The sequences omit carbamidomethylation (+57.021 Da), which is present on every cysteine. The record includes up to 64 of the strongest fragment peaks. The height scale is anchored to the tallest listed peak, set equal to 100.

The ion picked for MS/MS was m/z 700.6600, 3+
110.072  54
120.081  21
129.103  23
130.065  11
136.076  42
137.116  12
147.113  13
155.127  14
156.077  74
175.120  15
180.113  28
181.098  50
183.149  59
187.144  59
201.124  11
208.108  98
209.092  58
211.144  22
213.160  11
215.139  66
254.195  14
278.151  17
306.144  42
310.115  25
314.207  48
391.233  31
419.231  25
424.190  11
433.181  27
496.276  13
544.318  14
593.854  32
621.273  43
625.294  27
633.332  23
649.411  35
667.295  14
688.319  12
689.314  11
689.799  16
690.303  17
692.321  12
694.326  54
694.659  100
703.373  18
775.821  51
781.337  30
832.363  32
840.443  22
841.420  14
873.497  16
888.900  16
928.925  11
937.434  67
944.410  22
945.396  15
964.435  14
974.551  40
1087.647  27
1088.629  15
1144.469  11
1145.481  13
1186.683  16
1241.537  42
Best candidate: Q(deam)PPLLGDHPAEYGGPHGGYH (confidence 70%) / QPPLLGDHPAEYGGPHGGYH via the M+1 peak (confidence 25%)
Source protein: Heterogeneous nuclear ribonucleoprotein L (HNRNPL, P14866)
Protein positions: 306-325
Protein's organism: Homo sapiens
Ions assigned (top candidate): y_1 156.077, y_4 433.181, y_6 667.295, y_8 781.337, y_9 944.410, y_11 1144.469, y_12 1241.537, y_12^2 621.273, y_13^2 689.799, y_15^2 775.821, y_16^2 832.363, y_17^2 888.900, y_18^2 937.434, y_18^3 625.294, b_2-18 209.092, b_3-18 306.144, b_4-18 419.231, b_8-18 841.420, b_19-17^2 964.435, prec-18^3 694.659, int. PL-28 183.149, int. PL 211.144, int. GDH 310.115, int. PLLGD 496.276, int. PLLGDH 633.332, imm H 110.072, imm Y 136.076, y_13^2 M+1 690.303, y_11 M+1 1145.481

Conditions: The sample originates from Homo sapiens. Recorded for this sample: material: formalin-fixed paraffin-embedded tumor tissue; clinical group: diffuse large B-cell lymphoma; mixed: patient tumor and super-SILAC cell line standard; extract: tryptic peptides, strong anion exchange fractionation. Note that fragmentation was by HCD.